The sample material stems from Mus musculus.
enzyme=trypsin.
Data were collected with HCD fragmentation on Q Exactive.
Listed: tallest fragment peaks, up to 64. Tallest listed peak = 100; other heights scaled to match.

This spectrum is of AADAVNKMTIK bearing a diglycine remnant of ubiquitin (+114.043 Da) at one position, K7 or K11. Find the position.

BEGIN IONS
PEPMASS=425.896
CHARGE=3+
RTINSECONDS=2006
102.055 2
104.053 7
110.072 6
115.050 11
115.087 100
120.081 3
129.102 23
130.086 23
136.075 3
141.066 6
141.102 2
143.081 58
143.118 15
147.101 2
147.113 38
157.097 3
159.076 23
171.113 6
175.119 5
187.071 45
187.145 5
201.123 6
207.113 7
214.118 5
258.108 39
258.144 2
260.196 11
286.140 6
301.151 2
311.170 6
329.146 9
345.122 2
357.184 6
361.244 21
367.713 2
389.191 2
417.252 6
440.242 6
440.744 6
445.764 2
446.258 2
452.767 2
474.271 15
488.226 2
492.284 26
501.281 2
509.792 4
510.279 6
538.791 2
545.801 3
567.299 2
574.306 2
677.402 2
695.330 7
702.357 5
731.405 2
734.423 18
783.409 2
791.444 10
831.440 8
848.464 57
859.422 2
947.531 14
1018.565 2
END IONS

The residue carrying it is K7: AADAVNK[+114.0429]MTIK. A fit to y1 at 147.113, y3 at 361.244 and y4 at 492.284 is obtained with K7 and not with K11.

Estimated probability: 99%
Labelled peaks: 115.09 -> a2, 143.08 -> b2, 848.46 -> y6, 187.07 -> internal AD, 258.11 -> b3, 147.11 -> y1, 492.28 -> y4, 129.10 -> y1-18, 159.08 -> internal AD-28, 130.09 -> y1-17, 361.24 -> y3, 734.42 -> y5, 143.12 -> internal AV-28, 474.27 -> y7^2, 947.53 -> y7, 260.20 -> y2, 329.15 -> b4, 831.44 -> y6-17, 104.05 -> imm. M, 171.11 -> internal AV, 286.14 -> internal DAV, 214.12 -> internal VN, 509.79 -> y8^2, 1018.57 -> y8, 567.30 -> y9^2, 488.23 -> internal NK[+114.0429]M, 367.71 -> y5^2, 301.15 -> a4, 501.28 -> y8-17^2